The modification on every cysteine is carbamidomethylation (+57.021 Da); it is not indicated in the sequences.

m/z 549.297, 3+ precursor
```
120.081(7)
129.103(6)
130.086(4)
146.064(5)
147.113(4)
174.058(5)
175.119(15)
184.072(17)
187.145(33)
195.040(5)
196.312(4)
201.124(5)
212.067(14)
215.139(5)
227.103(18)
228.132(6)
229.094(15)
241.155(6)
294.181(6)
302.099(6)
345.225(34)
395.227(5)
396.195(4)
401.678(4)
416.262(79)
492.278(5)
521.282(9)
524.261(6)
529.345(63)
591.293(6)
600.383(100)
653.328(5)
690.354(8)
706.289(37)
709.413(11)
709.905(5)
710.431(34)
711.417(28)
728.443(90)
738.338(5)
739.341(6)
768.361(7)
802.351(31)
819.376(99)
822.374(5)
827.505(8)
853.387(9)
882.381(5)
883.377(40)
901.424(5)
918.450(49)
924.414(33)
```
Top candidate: NNPDHGALVQALAGLR
Estimated confidence: confident
Monoisotopic mass: 1644.8696 Da; Share of listed intensity explained: 67%; Bond coverage: 9 of 15; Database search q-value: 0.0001; Residues the ladder does not order: P3-A7, G14-L15
Fragment matches:
175.119 → y1
212.067 → b2-17
229.094 → b2
345.225 → y3
401.678 → b8-17^2
416.262 → y4
529.345 → y5
591.293 → PDHGAL internal
600.383 → y6
706.289 → b7
711.417 → y7-17
728.443 → y7
802.351 → b8-17
819.376 → b8
827.505 → y8
901.424 → b9-17
918.450 → b9

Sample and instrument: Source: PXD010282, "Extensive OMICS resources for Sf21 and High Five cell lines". Organisms in this study: Spodoptera frugiperda and Trichoplusia ni. The sample: strain: High Five; material: cells; extract: tryptic peptides, high pH reversed-phase prefractionated; method: MaxQuant Andromeda peak list, HCD FTMS. Digest: trypsin. The software merged each recognised isotope cluster into one peak at charge 1.